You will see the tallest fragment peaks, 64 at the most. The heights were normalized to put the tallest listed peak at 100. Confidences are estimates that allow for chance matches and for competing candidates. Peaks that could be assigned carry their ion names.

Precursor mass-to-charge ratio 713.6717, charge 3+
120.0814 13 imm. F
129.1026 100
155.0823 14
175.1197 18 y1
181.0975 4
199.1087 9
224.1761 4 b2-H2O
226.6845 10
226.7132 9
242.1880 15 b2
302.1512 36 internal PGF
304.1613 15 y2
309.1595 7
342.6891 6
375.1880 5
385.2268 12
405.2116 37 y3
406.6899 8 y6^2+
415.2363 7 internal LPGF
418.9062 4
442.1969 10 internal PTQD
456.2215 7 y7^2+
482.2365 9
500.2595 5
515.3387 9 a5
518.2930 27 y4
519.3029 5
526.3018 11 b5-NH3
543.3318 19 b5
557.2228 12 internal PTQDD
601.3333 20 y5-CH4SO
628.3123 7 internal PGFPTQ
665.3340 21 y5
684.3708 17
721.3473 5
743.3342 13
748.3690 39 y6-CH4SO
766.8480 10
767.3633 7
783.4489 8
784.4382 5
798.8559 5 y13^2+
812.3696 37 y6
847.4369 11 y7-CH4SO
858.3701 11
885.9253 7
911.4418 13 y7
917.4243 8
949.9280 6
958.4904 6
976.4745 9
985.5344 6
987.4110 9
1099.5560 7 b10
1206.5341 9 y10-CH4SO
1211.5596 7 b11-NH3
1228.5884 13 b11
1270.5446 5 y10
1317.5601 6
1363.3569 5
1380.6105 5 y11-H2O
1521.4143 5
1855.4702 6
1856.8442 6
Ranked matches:
- KLPGFPTQDDEVM[+15.9949]M[+15.9949]LTER, 99%
Mass error: -4.3 ppm | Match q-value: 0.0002 | Residues whose order the peaks leave open: K1-L2, P3-F5, P6-Q8

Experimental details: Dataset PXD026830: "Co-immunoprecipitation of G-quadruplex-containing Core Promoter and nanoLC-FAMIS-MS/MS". Material from Homo sapiens was analysed. Sample details: strain: HEK293T; material: nuclear extract; extract: pull-down with biotinylated G4-containing core promoter DNA; treatment: TMPyP4; dose: 20 µM. Cleavage enzyme: trypsin. MS2 spectra: HCD, acquired on Orbitrap Exploris 480.